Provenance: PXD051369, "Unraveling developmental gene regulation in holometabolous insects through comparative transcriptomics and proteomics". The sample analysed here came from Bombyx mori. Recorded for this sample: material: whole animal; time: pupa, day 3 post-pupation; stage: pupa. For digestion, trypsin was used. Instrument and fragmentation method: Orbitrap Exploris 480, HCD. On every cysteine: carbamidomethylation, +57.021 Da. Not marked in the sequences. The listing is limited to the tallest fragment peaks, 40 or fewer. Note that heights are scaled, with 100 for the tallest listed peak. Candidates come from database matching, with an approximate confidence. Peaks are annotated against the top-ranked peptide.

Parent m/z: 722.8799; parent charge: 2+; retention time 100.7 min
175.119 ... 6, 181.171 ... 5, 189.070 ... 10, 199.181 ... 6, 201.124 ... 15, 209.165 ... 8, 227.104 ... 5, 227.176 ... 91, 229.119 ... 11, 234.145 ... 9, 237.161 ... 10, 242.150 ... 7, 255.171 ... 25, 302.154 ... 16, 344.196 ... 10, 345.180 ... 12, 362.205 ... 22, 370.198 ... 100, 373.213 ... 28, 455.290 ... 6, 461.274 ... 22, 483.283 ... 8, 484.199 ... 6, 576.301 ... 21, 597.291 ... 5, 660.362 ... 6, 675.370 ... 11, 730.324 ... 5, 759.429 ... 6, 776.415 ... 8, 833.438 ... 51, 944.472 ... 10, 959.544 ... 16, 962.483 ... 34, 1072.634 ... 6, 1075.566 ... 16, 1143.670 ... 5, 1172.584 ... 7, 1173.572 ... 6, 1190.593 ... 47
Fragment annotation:
234.145	y2+ +SK
362.205	y3+ +Q
461.274	y4+ +V
576.301	y5+ +D
675.370	y6+ +V
776.415	y7+ +T
833.438	y8+ +G
962.483	y9+ +E
1075.566	y10+ +L
1190.593	y11+ +D
255.171	b2+ +[Acetyl]-VI
370.198	b3+ +D
483.283	b4+ +L
344.196	y3-H2O+
345.180	y3-NH3+
944.472	y9-H2O+
1172.584	y11-H2O+
1173.572	y11-NH3+
237.161	b2-H2O+
227.176	a2+
455.290	a4+
201.124	int. TV
229.119	int. ID
Putative peptide: [Acetyl]-VIDLEGTVDVQSK [0.65]
Observed mass: 1443.745 Da